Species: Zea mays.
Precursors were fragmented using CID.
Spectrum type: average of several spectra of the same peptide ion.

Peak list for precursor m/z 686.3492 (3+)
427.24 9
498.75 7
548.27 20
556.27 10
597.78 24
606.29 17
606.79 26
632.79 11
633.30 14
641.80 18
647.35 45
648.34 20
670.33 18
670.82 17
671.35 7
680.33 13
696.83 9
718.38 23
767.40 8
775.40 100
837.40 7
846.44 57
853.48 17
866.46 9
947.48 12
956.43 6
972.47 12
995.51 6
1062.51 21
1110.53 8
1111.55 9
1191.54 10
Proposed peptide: LGVDREPVEDTAGAVEMLR [99%]
Mods: none; Calculated monoisotopic mass: 2056.0259 Da; Explained intensity: 81%; Cleavages seen: 11 of 18; Residues whose order the peaks leave open: G2-E6, E16-R19
Matched peaks:
  548.27 y4
  597.78 b11-NH3^2
  606.29 b11^2
  632.79 b12-H2O^2
  633.30 b12-NH3^2
  641.80 b12^2
  647.35 y5
  648.34 y5 isotope
  670.33 b6
  680.33 parent-H2O^3
  696.83 b14-H2O^2
  718.38 y6
  767.40 b7
  775.40 y7
  846.44 y8
  866.46 b8
  947.48 y9
  972.47 y18^2
  995.51 b9
  1062.51 y10
  1110.53 b10
  1191.54 y11